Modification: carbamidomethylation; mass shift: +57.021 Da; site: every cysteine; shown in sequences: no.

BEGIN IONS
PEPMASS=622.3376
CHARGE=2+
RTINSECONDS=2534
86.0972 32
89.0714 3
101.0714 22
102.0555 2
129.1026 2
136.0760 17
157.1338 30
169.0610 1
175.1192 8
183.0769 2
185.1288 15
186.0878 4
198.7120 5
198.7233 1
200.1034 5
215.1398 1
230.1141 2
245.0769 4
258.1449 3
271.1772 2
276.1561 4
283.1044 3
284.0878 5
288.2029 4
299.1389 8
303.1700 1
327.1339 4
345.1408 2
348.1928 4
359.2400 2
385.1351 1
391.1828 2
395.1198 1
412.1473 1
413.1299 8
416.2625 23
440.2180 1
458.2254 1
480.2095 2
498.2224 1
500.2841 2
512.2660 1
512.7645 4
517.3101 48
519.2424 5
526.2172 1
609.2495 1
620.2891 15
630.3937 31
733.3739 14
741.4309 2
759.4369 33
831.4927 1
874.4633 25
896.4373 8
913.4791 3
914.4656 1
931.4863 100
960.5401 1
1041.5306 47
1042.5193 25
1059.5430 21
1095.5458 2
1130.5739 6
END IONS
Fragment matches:
175.1192  y1 +R
288.2029  y2 +L
359.2400  y3 +A
416.2625  y4 +G
517.3101  y5 +T
630.3937  y6 +L
759.4369  y7 +E
874.4633  y8 +D
931.4863  y9 +G
1059.5430  y10 +Q
1130.5739  y11 +A
185.1288  b2 +LA
271.1772  y2-NH3
500.2841  y5-NH3
741.4309  y7-H2O
913.4791  y9-H2O
914.4656  y9-NH3
1041.5306  y10-H2O
1042.5193  y10-NH3
157.1338  a2
186.0878  internal-QG
200.1034  internal-AQ
215.1398  internal-LT
230.1141  internal-TGA
245.0769  internal-DE
86.0972  imm L/I
101.0714  imm Q
102.0555  imm E
Assignment: LAQGDELTGALR (very high)
Mass error: +3.1 ppm | Share of listed intensity explained: 78% | Residues whose order the peaks leave open: none

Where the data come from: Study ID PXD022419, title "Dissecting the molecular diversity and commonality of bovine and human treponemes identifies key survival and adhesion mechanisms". Sample details: organism: Treponema phagedenis; material: cell pellet. The peptides come from proteins digested with trypsin. Which instrument? Q Exactive.